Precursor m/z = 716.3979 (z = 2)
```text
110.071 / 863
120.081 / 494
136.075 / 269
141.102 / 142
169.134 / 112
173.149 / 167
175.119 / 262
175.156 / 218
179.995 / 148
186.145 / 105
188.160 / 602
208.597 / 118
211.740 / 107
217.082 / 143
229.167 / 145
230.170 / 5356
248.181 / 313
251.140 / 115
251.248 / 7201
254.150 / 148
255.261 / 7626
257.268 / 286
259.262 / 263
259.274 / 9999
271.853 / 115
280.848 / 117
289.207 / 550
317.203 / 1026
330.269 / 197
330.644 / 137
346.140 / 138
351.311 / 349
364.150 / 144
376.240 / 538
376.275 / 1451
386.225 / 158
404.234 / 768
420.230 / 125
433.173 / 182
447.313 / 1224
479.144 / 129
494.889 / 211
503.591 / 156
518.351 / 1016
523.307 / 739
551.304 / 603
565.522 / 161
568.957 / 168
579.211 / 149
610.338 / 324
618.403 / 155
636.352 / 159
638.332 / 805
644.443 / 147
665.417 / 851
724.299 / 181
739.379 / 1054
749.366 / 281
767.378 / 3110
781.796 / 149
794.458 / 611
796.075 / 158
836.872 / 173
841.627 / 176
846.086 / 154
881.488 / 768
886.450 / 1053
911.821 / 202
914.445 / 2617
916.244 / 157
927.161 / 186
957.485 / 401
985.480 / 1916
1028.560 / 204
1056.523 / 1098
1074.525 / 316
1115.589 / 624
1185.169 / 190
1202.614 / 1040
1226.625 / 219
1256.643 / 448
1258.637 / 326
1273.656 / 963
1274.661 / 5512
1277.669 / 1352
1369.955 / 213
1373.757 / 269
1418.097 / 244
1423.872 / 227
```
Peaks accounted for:
- 376.28: y1 +K[TMT6plex]
- 447.31: y2 +A
- 518.35: y3 +A
- 665.42: y4 +F
- 794.46: y5 +E
- 881.49: y6 +S
- 1028.56: y7 +F
- 1115.59: y8 +S
- 317.20: b1 +[TMT6plex]-S
- 404.23: b2 +S
- 551.30: b3 +F
- 638.33: b4 +S
- 767.38: b5 +E
- 914.45: b6 +F
- 985.48: b7 +A
- 1056.52: b8 +A
- 386.23: b2-H2O
- 749.37: b5-H2O
- 289.21: a1
- 376.24: a2
- 523.31: a3
- 610.34: a4
- 739.38: a5
- 886.45: a6
- 957.49: a7
- 346.14: int(FSE-H2O)
- 364.15: int(FSE)
- 120.08: immonium F
- 230.17: whole tag
Assignment: [TMT6plex]-SSFSEFAAK[TMT6plex] - 99%
Elemental formula: C60[13C]8H104N12[15N]2O19 | Monoisotopic mass: 1430.7811 Da | Intensity explained: 40% | Backbone bonds with an ion: 8 of 8 | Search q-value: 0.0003 | Species: Mytilus galloprovincialis | Measured neutral mass: 1430.781 Da

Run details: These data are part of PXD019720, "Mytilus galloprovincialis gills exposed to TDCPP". The sample material stems from Mytilus galloprovincialis. Recorded for this sample: run type: fraction series; material: gills; mixed conditions: control, solvent control (acetone) and TDCPP 10 µg/L at 7 and 28 days; extract: high pH reversed-phase peptide fraction; fraction: fraction 6. Digestion was done with trypsin. Mass spectrometer: LTQ Orbitrap Elite.